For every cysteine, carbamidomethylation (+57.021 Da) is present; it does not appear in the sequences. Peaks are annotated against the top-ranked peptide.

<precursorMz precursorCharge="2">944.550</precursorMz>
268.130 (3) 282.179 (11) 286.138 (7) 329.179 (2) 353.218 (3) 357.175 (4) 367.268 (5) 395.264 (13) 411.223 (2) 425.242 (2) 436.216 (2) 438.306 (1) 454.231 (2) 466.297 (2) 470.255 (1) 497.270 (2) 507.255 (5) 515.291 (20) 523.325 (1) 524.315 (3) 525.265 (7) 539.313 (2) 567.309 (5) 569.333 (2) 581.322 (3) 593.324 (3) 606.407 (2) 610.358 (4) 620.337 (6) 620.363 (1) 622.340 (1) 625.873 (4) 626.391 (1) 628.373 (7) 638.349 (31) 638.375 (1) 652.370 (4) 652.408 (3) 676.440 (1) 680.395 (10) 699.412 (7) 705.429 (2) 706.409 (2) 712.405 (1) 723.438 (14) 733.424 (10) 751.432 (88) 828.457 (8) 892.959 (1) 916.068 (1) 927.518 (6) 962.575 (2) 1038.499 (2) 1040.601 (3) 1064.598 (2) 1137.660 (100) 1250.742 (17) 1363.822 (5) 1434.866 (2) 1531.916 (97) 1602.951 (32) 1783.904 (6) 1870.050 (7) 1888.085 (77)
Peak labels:
515.291	y5
628.373	y6
699.412	y7
828.457	y8
927.518	y9
1040.601	y10
1137.660	y11
569.333	y11 2+
1250.742	y12
625.873	y12 2+
1363.822	y13
1434.866	y14
1531.916	y15
1602.951	y16
286.138	b3
357.175	b4
454.231	b5
525.265	b6
638.349	b7
751.432	b8
610.358	y6-H2O
268.130	b3-H2O
436.216	b5-H2O
507.255	b6-H2O
620.337	b7-H2O
733.424	b8-H2O
329.179	a4
497.270	a6
723.438	a8
1888.085	parent
282.179	int PAL
353.218	int APAL
395.264	int PALL
411.223	int EALP
Putative peptide: EGVAPALLPIVEALPVGSR
Confidence: 99%
Alternative assignments: none found
Modified residues: none
Molecular formula: C86H146N22O25
Monoisotopic mass: 1887.0829 Da
Backbone bonds with an ion: 12 of 18
Neutral mass: 1887.085 Da

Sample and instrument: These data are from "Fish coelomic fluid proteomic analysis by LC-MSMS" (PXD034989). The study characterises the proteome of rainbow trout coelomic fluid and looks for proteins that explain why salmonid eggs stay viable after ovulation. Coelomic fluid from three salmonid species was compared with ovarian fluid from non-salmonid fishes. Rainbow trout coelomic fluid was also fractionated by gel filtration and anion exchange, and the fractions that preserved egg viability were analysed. Digestion: trypsin. Spectra were acquired on timsTOF Pro.